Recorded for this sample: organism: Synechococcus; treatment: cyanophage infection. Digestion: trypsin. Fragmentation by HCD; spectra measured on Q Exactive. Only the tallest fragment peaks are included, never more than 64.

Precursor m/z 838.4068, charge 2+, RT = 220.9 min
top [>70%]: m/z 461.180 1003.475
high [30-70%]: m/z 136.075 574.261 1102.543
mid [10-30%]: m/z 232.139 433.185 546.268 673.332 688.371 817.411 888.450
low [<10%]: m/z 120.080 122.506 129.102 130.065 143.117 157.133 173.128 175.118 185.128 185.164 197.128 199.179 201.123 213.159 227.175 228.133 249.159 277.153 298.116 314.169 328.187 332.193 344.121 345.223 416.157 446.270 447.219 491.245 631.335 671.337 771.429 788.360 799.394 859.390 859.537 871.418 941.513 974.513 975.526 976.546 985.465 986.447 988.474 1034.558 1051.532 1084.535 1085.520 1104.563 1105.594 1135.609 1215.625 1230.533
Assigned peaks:
136.08 imm Y
175.12 y1
185.16 internal LV-CO
213.16 internal LV
232.14 y2
249.16 internal YL-CO
277.15 internal YL
298.12 b2
328.19 internal LVD
345.22 y3
433.19 a3
446.27 y4
461.18 b3
491.25 internal YLVD
546.27 a4
574.26 b4
671.34 y6-NH3
673.33 b5
688.37 y6
788.36 b6
799.39 y7-H2O
817.41 y7
859.39 b7
871.42 y8-NH3
888.45 y8
985.47 y9-H2O
986.45 y9-NH3
1003.48 y9
1084.54 y10-H2O
1085.52 y10-NH3
1102.54 y10
1215.63 y11
1230.53 b10
Call: [-17.0265]-QWYLVDAENQTLGR
Certainty: secure, 99%
Precursor mass error: -0.7 ppm | Backbone bonds with an ion: 11 of 13 | Order not shown by the fragments: Q1-W2, N9-Q10